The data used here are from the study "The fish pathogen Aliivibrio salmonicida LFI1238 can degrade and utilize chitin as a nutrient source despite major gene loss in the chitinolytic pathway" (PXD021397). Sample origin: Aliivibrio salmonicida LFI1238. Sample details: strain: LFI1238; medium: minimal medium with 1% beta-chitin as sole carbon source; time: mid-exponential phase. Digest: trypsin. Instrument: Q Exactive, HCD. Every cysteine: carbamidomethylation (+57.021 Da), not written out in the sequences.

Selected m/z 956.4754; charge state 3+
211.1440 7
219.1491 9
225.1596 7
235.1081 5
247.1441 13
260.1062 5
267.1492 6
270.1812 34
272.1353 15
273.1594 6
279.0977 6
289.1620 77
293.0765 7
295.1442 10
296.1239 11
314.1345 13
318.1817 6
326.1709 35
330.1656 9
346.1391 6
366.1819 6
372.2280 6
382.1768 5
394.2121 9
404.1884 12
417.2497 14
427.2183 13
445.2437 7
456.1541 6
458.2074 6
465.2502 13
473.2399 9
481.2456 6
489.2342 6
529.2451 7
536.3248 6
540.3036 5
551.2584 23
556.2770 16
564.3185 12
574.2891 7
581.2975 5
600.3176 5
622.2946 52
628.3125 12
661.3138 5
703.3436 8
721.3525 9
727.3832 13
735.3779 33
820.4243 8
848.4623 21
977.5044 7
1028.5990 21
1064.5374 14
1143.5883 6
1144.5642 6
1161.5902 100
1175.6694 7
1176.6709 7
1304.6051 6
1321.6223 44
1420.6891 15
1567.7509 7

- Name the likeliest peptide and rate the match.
  AVVFFYPLDFTFVCPSELIAFDNR [confident]

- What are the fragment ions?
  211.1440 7 int PL
219.1491 9 int VF-CO
225.1596 7 ?
235.1081 5 ?
247.1441 13 int VF
260.1062 5 int VC
267.1492 6 int FF-CO
270.1812 34 b3
272.1353 15 y2-NH3
273.1594 6 ?
279.0977 6 ?
289.1620 77 y2
293.0765 7 ?
295.1442 10 int FF
296.1239 11 int PSE-H2O
314.1345 13 int PSE
318.1817 6 ?
326.1709 35 int PLD
330.1656 9 int SEL
346.1391 6 ?
366.1819 6 ?
372.2280 6 ?
382.1768 5 ?
394.2121 9 int VFF
404.1884 12 y3
417.2497 14 b4
427.2183 13 int PSEL
445.2437 7 ?
456.1541 6 ?
458.2074 6 int FFY
465.2502 13 ?
473.2399 9 int PLDF
481.2456 6 ?
489.2342 6 int YPLD
529.2451 7 ?
536.3248 6 a5
540.3036 5 int PSELI
551.2584 23 y4
556.2770 16 ?
564.3185 12 b5
574.2891 7 int PLDFT
581.2975 5 y10^2
600.3176 5 ?
622.2946 52 y5
628.3125 12 ?
661.3138 5 y11^2
703.3436 8 ?
721.3525 9 int PLDFTF
727.3832 13 b6
735.3779 33 y6
820.4243 8 ?
848.4623 21 y7
977.5044 7 y8
1028.5990 21 ?
1064.5374 14 y9
1143.5883 6 y10-H2O
1144.5642 6 y10-NH3
1161.5902 100 y10
1175.6694 7 ?
1176.6709 7 ?
1304.6051 6 y11-NH3
1321.6223 44 y11
1420.6891 15 y12
1567.7509 7 y13